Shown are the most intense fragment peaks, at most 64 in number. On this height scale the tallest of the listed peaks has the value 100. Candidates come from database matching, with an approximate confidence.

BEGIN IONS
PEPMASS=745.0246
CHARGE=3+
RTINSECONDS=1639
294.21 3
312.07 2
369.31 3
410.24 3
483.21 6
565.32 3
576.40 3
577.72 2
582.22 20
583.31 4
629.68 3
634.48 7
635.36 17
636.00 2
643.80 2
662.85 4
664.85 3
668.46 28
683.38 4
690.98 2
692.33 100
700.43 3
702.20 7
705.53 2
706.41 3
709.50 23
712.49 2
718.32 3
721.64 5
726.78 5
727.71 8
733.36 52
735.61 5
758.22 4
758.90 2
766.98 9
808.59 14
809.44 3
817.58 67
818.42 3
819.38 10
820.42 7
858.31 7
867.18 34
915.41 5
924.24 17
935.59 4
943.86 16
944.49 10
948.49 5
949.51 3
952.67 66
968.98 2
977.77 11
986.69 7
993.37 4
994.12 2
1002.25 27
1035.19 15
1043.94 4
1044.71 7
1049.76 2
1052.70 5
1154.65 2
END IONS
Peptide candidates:
* ETVGNVTDNKNLENEGKEDK (high, 99%)
Modified residues: none
Chemical formula: C90H149N27O39
Calculated monoisotopic mass: 2232.0506 Da
Mass error: +0.6 ppm
Bonds covered: 12 of 19
Observed mass: 2232.052 Da
Order not fixed by the main ion series: N9-L12, N14-E15, G16-E18, D19-K20
Fragment assignments: 483.21 b5-H2O; 576.40 y5; 582.22 b6-H2O; 668.46 y18+++; 683.38 b7-H2O; 709.50 y12++; 766.98 y13++; 808.59 y14-H2O++; 817.58 y14++; 819.38 y7; 820.42 y7 isotope; 867.18 y15++; 924.24 y16++; 943.86 y17-H2O++ or y17-NH3++; 948.49 y8; 949.51 y8 isotope; 952.67 y17++; 986.69 b18++; 1002.25 y18++; 1035.19 b19-H2O++; 1052.70 y19++

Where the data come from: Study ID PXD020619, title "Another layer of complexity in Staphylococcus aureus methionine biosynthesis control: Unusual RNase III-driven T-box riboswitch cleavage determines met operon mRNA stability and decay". Source species: Staphylococcus aureus subsp. aureus str. Newman. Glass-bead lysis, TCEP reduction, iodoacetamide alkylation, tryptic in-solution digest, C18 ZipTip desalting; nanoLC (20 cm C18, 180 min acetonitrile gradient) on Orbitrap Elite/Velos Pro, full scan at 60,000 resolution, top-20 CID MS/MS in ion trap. The sample: strain: Newman; material: cells; medium: chemically defined medium without methionine; treatment: methionine addition after methionine deprivation; dose: 10 mM methionine; time: 240 min after methionine addition; method: Orbitrap Elite, label-free. Peptides were produced with trypsin as the protease. These are CID spectra. Fragment tolerance: 0.5 m/z.